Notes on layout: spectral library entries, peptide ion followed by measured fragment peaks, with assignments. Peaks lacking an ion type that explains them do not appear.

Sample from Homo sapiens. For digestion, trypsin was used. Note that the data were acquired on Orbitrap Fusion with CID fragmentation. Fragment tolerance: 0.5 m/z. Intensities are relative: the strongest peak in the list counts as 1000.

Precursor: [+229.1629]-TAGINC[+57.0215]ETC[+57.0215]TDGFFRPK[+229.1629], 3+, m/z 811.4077
BEGIN PEAKS
490.9 1000 <y6^2>;
1452.5 258 <b11>;
473.3 236 <y2>;
980.6 217 <y6 or b15^2>;
1453.5 149 <b11 13C>;
805.7 123 <precursor-18^3>;
1016.5 100 <y15^2>;
931.3 100 <y13^2>;
729.7 97 <y10^2>;
975.3 85 <b7>;
376.2 58 <y1>;
776.4 55 <y4>;
538.9 54 <b8^2>;
572.3 49 <b4>;
474.2 48 <y2 13C>;
544.4 48 <a4>;
976.3 46 <b7 13C>;
686.3 42 <b5>
END PEAKS
Est. probability: 99%

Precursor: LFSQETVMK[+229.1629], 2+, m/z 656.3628
BEGIN PEAKS
507.3 1000 <y2>;
376.2 588 <y1>;
788.4 359 <b7-17>;
707.4 315 <y4>;
606.3 314 <y3>;
805.3 252 <b7>;
787.3 236 <b7-18>;
377.2 193 <y1 13C>;
607.2 166 <y3 13C>;
605.2 118 <b5>;
919.3 107 <b8-17>;
789.3 96 <b7-17 13C>;
777.3 83 <a7>;
689.2 79 <b6-17>
END PEAKS
Est. probability: 99%

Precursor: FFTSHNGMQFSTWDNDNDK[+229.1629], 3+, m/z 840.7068
BEGIN PEAKS
949.4 1000 <y6>;
1197.4 662 <b10>;
605.3 627 <y3>;
1050.3 574 <b9>;
958.5 539 <b16^2>;
568.2 390 <y7^2>;
950.5 377 <y6 13C>;
735.9 375 <y10^2>;
720.2 360 <y4>;
376.2 360 <y1>;
1135.4 360 <y7>;
922.3 359 <b8>;
662.4 288 <y9^2>;
1015.6 272 <b17^2>;
1198.3 262 <b10 13C>;
817.3 261 <y5-17>;
834.4 261 <y5>;
491.2 260 <y2>;
1284.4 229 <b11>;
1072.8 221 <b18^2>;
786.4 214 <b13^2>;
1051.3 213 <b9 13C>;
1385.5 213 <b12>;
642.9 188 <b11^2>;
1285.4 169 <b11 13C>;
1386.6 165 <b12 13C>;
587.2 156 <y3-18>;
1113.6 154 <y17^2>;
1236.5 149 <y8>;
693.3 144 <b12^2>;
1136.5 139 <y7 13C>
END PEAKS
Est. probability: 99%